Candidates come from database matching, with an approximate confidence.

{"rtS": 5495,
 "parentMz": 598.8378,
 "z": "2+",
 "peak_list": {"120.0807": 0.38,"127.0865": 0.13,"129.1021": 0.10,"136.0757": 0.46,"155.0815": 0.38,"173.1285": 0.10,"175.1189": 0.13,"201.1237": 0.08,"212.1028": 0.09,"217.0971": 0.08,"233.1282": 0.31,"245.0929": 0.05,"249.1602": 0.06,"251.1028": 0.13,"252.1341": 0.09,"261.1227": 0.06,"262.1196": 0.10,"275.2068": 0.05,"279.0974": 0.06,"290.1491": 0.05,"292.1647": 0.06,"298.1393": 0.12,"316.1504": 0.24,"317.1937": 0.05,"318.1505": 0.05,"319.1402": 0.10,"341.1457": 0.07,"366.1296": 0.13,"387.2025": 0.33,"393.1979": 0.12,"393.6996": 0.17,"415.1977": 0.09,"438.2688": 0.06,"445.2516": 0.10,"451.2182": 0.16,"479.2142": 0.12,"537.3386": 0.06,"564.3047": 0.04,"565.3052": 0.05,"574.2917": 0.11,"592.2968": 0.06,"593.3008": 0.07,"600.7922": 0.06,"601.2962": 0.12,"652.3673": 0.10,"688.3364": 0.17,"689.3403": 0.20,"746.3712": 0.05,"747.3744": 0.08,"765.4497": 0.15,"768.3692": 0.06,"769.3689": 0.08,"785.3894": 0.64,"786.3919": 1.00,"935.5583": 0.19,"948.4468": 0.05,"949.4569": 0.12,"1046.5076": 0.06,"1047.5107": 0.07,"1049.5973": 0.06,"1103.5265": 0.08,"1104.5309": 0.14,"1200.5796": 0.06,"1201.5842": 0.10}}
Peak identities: imm. F at 120.08; y1-H2O at 129.10; imm. Y at 136.08; b2-NH3 at 245.09; b2 at 262.12; y2 at 275.21; b3 at 319.14; b4-NH3 at 415.20; y3 at 438.27; y4 at 537.34; y5 at 652.37; y6 at 765.45; y8 at 935.56; y9 at 1049.60
Best candidate: FNGLLDVYKK [0.50]; alternatively FNGLIDVYKK [0.50]
Observed mass: 1195.661 Da

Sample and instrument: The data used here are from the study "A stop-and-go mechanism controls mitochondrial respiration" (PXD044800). The biological source of the sample is Saccharomyces cerevisiae. Sample details: material: mitochondria. The protease used was trypsin. The peptides were measured on Orbitrap Exploris 480.